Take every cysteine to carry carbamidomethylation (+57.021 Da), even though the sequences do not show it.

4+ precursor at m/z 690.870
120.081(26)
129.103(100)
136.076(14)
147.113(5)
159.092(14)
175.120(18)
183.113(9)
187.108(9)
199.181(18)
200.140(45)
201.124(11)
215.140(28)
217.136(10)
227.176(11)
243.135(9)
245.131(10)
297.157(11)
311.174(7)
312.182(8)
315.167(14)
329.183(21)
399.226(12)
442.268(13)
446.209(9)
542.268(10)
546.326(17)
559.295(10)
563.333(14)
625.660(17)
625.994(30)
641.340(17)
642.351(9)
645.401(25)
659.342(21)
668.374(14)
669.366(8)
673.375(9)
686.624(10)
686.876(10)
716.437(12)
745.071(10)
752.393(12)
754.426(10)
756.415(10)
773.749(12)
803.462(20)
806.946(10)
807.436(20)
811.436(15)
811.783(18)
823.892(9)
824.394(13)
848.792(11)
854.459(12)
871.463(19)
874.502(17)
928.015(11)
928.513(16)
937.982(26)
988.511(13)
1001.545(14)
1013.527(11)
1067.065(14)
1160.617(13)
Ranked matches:
1. AKELSVMFIETSAKTGYNVKQLFR	90%
Modified residues: none
Intensity explained: 33%
Species: Homo sapiens
Observed mass: 2759.451 Da
Peak annotations:
- y1, 175.12
- y4, 563.33
- y13++, 756.42
- y14++, 806.95
- y15++, 871.46
- y16++, 928.02
- y17++, 1001.55
- y18++, 1067.07
- y20+++, 773.75
- y21+++, 811.44
- y22+++, 854.46
- b2, 200.14
- b3, 329.18
- b4, 442.27
- y11-H2O++, 668.37
- b2-NH3, 183.11
- b3-H2O, 311.17
- precursor-NH3++++, 686.62
- imm. F, 120.08
- imm. Y, 136.08
- precursor-NH3++++ isotope, 686.88
- y16++ isotope, 928.51

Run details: The sample was obtained from Homo sapiens. The proteins underwent trypsin digestion. Fragmentation technique: HCD.